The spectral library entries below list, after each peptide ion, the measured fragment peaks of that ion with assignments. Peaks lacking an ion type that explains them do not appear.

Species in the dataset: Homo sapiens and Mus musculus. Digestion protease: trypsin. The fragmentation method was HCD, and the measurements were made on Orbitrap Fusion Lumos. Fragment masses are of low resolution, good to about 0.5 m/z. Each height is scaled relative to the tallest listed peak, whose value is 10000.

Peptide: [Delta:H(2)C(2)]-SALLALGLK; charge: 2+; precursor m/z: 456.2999
129.15, 1213 [y1-H2O]
130.13, 1226 [y1-NH3]
147.14, 1075 [y1]
157.04, 8462 [a2]
185.11, 10000 [b2]
242.15, 1316 [y2-H2O]
260.20, 374 [y2]
270.12, 1096 [a3]
298.23, 3027 [b3]
317.18, 2257 [y3]
411.22, 720 [b4]
413.27, 504 [y4-NH3]
430.30, 2603 [y4]
431.10, 328 [y4 isotope]
482.21, 961 [b5]
501.39, 3777 [y5]
502.31, 964 [y5 isotope]
577.36, 211 [b6-H2O]
595.39, 248 [b6]
614.44, 6162 [y6]
615.37, 2437 [y6 isotope]
727.51, 6523 [y7]
728.48, 2281 [y7 isotope]
798.50, 444 [y8]
ID confidence: 0.85